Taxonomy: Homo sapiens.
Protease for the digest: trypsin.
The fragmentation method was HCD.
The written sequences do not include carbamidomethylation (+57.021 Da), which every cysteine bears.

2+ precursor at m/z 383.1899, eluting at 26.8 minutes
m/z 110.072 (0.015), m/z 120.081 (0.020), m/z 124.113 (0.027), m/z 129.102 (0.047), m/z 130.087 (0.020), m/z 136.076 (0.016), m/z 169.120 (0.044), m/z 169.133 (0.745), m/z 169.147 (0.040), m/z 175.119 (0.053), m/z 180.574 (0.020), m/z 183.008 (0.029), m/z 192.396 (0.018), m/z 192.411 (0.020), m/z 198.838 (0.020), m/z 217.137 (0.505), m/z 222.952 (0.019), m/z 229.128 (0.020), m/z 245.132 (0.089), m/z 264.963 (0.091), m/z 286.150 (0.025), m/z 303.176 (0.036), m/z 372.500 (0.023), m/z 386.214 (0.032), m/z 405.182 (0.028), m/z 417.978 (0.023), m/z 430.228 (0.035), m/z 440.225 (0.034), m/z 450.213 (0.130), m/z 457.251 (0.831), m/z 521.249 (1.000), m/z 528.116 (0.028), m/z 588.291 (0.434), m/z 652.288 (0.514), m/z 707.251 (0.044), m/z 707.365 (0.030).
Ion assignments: 175.12 -> y1, 217.14 -> a2, 245.13 -> b2, 286.15 -> y2-NH3, 303.18 -> y2, 386.21 -> y3-CH4SO, 450.21 -> y3, 457.25 -> y4-CH4SO, 521.25 -> y4, 588.29 -> y5-CH4SO, 652.29 -> y5
Shortlist:
1. LMAM[Oxidation]QR (confidence 99%)
Modified residues: oxidation on M4; Elemental formula: C30H56N10O9S2; Precursor mass error: -2.7 ppm; Matched intensity: 71%; Bonds covered: 5 of 5; Measured neutral mass: 764.365 Da; Residues the ladder does not order: none